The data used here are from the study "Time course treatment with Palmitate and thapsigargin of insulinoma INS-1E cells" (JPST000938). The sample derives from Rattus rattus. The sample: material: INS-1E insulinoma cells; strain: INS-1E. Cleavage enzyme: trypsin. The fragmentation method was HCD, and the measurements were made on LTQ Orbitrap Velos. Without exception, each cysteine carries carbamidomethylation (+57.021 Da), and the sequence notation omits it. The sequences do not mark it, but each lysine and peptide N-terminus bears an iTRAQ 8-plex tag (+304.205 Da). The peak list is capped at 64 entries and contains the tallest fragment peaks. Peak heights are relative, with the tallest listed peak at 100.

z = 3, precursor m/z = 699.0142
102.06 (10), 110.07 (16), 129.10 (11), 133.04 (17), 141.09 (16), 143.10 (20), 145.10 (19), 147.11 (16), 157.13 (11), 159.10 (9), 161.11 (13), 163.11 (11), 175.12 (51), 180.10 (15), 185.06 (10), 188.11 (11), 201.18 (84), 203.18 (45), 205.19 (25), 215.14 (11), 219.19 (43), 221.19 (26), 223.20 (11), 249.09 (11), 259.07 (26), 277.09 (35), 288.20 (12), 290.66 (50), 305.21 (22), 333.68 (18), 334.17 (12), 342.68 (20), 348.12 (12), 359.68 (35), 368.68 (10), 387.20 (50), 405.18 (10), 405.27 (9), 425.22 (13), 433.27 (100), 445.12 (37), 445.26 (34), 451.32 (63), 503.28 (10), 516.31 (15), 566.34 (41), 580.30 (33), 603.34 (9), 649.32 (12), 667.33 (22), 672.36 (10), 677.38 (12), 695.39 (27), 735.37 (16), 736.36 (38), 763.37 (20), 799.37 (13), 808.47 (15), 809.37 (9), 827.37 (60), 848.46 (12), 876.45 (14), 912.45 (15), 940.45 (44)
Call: QM[Oxidation]SCLM[Oxidation]EALEDK
ID confidence: very strong
Mods: oxidation on M2 and oxidation on M6 | Formula: C72[13C]14H147N21[15N]2O30S3 | Theoretical neutral mass: 2094.0257 Da | Share of listed intensity explained: 38% | Bonds covered: 9 of 11
Peak identities:
102.06 10 immonium E
110.07 16 ?
129.10 11 ?
133.04 17 immonium C(cam)
141.09 16 ?
143.10 20 ?
145.10 19 ?
147.11 16 ?
157.13 11 ?
159.10 9 ?
161.11 13 ?
163.11 11 ?
175.12 51 ?
180.10 15 ?
185.06 10 ?
188.11 11 ?
201.18 84 ?
203.18 45 ?
205.19 25 ?
215.14 11 ?
219.19 43 ?
221.19 26 ?
223.20 11 ?
249.09 11 ?
259.07 26 ?
277.09 35 ?
288.20 12 ?
290.66 50 ?
305.21 22 intact tag
333.68 18 ?
334.17 12 ?
342.68 20 ?
348.12 12 internal M[Oxidation]EA
359.68 35 ?
368.68 10 ?
387.20 50 ?
405.18 10 ?
405.27 9 a1
425.22 13 ?
433.27 100 b1
445.12 37 ?
445.26 34 ?
451.32 63 y1
503.28 10 ?
516.31 15 b2-CH4SO
566.34 41 y2
580.30 33 b2
603.34 9 b3-CH4SO
649.32 12 b3-H2O
667.33 22 b3
672.36 10 ?
677.38 12 y3-H2O
695.39 27 y3
735.37 16 ?
736.36 38 ?
763.37 20 b4-CH4SO
799.37 13 a4
808.47 15 y4
809.37 9 ?
827.37 60 b4
848.46 12 ?
876.45 14 b5-CH4SO
912.45 15 a5
940.45 44 b5